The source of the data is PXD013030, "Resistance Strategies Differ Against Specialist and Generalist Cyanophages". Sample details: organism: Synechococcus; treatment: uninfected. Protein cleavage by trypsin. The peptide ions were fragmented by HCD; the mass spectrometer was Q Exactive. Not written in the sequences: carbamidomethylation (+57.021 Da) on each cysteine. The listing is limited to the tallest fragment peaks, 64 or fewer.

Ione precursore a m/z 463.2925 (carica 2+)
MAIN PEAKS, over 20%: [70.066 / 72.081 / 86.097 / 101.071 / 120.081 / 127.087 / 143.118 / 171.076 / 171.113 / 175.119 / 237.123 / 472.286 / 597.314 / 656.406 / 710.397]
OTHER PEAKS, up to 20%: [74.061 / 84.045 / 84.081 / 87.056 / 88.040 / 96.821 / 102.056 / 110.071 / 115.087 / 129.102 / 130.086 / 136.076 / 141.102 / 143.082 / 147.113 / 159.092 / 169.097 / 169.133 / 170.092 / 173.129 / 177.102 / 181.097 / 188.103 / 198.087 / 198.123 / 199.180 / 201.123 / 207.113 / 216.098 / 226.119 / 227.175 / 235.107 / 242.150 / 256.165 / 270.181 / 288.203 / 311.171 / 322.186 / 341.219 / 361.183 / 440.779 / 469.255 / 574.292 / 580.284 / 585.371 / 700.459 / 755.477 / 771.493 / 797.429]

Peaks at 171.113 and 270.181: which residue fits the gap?
Between the peaks lies a gap of 99.068, matching valine (V), for which the residue mass is 99.068.

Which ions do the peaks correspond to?
175.119: y1 | 288.203: y2 | 472.286: y4 | 585.371: y5 | 656.406: y6 | 755.477: y7 | 171.113: b2 | 270.181: b3 | 341.219: b4 | 143.118: a2 | 70.066: immonium P | 72.081: immonium V | 86.097: immonium L/I

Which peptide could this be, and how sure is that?
AVVAIPSIR
How sure: high, 90%
Other candidates: nothing close

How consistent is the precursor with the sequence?
-5.6 ppm, based on a calculated m/z of 463.2951.

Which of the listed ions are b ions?
b2, b3 and b4.